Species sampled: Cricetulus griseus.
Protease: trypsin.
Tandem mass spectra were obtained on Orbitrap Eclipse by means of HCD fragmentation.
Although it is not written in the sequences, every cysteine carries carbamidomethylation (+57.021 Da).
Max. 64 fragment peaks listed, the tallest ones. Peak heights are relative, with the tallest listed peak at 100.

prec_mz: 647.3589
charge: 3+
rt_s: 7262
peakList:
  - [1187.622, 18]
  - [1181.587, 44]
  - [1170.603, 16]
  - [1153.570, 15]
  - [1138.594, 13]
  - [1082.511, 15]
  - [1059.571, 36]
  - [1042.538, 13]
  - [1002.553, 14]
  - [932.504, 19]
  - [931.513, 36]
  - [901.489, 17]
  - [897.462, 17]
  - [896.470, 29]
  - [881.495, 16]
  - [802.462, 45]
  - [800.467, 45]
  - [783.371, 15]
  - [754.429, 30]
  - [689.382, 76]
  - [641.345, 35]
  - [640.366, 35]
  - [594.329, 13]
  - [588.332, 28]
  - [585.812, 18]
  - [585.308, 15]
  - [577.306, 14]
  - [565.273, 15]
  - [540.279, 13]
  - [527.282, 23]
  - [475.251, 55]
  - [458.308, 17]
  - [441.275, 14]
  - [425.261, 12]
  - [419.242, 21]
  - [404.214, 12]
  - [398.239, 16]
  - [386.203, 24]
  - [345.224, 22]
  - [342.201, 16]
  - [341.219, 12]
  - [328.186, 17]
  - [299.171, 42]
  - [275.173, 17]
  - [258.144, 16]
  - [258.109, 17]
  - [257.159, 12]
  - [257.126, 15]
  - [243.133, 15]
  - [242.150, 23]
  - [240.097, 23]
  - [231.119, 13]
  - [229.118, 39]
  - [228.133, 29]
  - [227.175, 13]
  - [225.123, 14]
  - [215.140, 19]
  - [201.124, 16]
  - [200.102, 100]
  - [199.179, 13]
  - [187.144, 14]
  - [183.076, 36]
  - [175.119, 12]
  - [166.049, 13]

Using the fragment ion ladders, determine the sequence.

Precursor at m/z 647.3589 and 3+, hence neutral mass 1939.055 Da.

y series read C-terminus first; origin at water plus a proton (19.018):
y2 275.173: +256.155 = tentatively K + Q, order unknown
y3 404.214: +129.041 = E
y4 475.251: +71.037 = A
y5 588.332: +113.081 = L/I
y6 689.382: +101.050 = T
y7 802.462: +113.080 = L/I
y8 931.513: +129.051 = E
y9 1059.571: +128.058 = Q
y10 1187.622: +128.051 = Q
Going from the last y ion to the whole peptide (MH+): 752.44 = a gap, not read here

Reading from the N-terminal end, the b series starts at a proton (1.007):
b2 200.102: +199.095 = tentatively A + Q, order unknown
b3 299.171: +99.069 = V
b4 398.239: +99.068 = V
b5 527.282: +129.043 = E
b6 640.366: +113.084 = L/I
b8 881.495: +241.129 = tentatively L/I + Q, order unknown
b10 1138.594: +257.099 = tentatively A + W, or C(+57.02) + P, or E + Q, order unknown

b 640.366 plus y 1187.622 differs from the neutral mass plus two protons by 113.08 = L/I

The steps fix {199.095}VVELLQQELTLAE{256.155}, where a mass stands for residues that they leave open. Any L could be I.

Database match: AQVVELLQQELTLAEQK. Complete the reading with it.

199.095: AQ, 199.096 by calculation
256.155: QK, 256.154 by calculation
Its calculated mass is 1939.063 Da, and the precursor gives 1939.055.

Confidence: 0.99
Annotation:
mz,ion
200.102,b2
689.382,y6
475.251,y4
802.462,y7
299.171,b3
229.118,internal VE
183.076,b2-NH3
1059.571,y9
931.513,y8
640.366,b6
588.332,y5
386.203,y3-H2O
240.097,internal QE-H2O
527.282,b5
242.150,internal LQ
215.140,internal LT
585.812,y10-NH3(2+)
1187.622,y10
328.186,internal VVE
258.109,internal QE
275.173,y2
1170.603,y10-NH3
881.495,b8
258.144,y2-NH3
201.124,internal VE-CO
398.239,b4
342.201,internal VEL
243.133,internal EL
585.308,y10-H2O(2+)
257.126,internal QQ
225.123,internal EL-H2O
187.144,internal LT-CO
1138.594,b10
1042.538,y9-NH3
199.179,internal LL-CO
227.175,internal LL
404.214,y3
257.159,y2-H2O
Further peaks fit a co-eluting peptide: LNIISNLDCVNEVIGIR, 3+, precursor 648.02. Ions: y1 175.119, b2 228.133, b3 341.219, y3 345.224, y4 458.308, y7 800.467